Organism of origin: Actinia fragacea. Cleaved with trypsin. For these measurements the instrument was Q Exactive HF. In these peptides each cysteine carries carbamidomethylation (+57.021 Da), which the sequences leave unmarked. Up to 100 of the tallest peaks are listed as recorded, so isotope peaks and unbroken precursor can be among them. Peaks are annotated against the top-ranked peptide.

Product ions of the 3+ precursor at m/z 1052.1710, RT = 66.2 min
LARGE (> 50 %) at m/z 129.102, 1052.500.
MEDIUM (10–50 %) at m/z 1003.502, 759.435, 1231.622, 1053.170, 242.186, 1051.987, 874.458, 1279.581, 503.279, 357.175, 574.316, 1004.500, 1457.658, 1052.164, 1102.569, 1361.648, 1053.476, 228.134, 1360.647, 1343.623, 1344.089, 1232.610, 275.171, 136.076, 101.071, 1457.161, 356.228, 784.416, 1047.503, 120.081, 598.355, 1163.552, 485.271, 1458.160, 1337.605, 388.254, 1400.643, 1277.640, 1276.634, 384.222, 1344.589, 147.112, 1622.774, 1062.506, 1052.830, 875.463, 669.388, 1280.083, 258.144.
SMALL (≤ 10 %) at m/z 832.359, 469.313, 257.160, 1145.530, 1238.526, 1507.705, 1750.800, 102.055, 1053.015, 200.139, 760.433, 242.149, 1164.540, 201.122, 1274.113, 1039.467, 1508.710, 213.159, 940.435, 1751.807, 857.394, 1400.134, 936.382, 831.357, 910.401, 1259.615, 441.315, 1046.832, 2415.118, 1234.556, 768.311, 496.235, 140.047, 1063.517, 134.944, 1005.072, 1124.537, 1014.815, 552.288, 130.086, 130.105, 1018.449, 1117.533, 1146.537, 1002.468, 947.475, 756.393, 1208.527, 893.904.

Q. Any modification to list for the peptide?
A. Nope.

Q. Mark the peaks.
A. 101.07 = Imm-Q, 102.06 = Imm-E, 120.08 = Imm-F, 129.10 = y1-H2O, 130.09 = y1-NH3, 130.11 = y1-H2O+i, 136.08 = Imm-Y, 147.11 = y1, 200.14 = int. KA, 228.13 = int. NL, 242.15 = int. LQ, 242.19 = b2, 257.16 = y2-H2O, 258.14 = y2-NH3, 275.17 = y2, 356.23 = b3, 357.18 = int. NLE, 388.25 = y3, 441.32 = a4, 469.31 = b4, 485.27 = y4-H2O, 503.28 = y4, 574.32 = y5, 598.36 = b5, 669.39 = b6, 759.44 = y7, 760.43 = y7+i, 784.42 = b7, 874.46 = y8, 875.46 = y8+i, 947.48 = b8, 1003.50 = y9, 1004.50 = y9+i, 1018.45 = b17-NH3^2, 1052.16 = prec^3, 1062.51 = b9, 1063.52 = b9+i, 1102.57 = y10, 1145.53 = b10-H2O, 1146.54 = b10-H2O+i, 1163.55 = b10, 1231.62 = y11, 1234.56 = y21-H2O^2, 1259.62 = b11-NH3, 1276.63 = b11, 1277.64 = b11+i, 1360.65 = y12, 1361.65 = y12+i, 1400.13 = y24^2, 1400.64 = y24^2+i, 1457.16 = y25^2, 1457.66 = y25^2+i, 1458.16 = y25^2+2i, 1507.71 = y13, 1508.71 = y13+i, 1750.80 = y15, 1751.81 = y15+i

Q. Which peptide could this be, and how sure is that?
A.
#1 LKNLEADYDTLQENFEEVEDGKADIQK (firm)

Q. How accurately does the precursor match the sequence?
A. Calculated m/z 1052.1736 implies an error of -2.5 ppm.

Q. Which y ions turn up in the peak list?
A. y1, y2, y3, y4, y5, y7, y8, y9, y10, y11, y12, y13, y15, y24 and y25.